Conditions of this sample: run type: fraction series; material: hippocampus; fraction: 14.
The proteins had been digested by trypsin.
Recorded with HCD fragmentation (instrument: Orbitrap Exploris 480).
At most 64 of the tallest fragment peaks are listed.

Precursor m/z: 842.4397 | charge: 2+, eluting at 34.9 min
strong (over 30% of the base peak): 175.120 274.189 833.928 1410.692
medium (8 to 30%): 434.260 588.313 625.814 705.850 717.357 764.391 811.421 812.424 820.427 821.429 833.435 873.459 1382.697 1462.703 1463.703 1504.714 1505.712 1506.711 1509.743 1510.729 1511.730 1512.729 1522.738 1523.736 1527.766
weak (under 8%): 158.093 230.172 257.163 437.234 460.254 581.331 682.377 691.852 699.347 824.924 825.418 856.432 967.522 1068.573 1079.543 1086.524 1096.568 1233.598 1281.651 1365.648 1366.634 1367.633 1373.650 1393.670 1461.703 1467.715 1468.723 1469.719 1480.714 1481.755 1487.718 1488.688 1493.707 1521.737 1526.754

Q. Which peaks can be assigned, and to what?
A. y1 +R at 175.120 | y2 +V at 274.189 | y4 +GE at 460.254 | y5 +Q at 588.313 | y6 +E at 717.357 | y7 +R at 873.459 | y7++ at 437.234 | y10++ +FTE at 625.814 | b1 +[TMTpro]-E at 434.260 | b2 +F at 581.331 | b3 +T at 682.377 | b4 +E at 811.421 | b5 +R at 967.522 | b6 +E at 1096.568 | b8 +QG at 1281.651 | b9 +E at 1410.692 | b9++ at 705.850 | y1-NH3 at 158.093 | y2-NH3 at 257.163 | y6-H2O at 699.347 | y7-NH3 at 856.432 | y9-NH3 at 1086.524 | y10-NH3 at 1233.598 | b6-NH3 at 1079.543 | b9-NH3 at 1393.670 | a6 at 1068.573 | a9 at 1382.697 | parent-H2O++ at 833.435 | parent-NH3++ at 833.928

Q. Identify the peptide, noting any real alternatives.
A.
  [TMTpro]-EFTEREQGEVR, 99%

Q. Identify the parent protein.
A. Ubiquitin carboxyl-terminal hydrolase isozyme L1 (Uchl1, Q9R0P9), residues 203 to 213.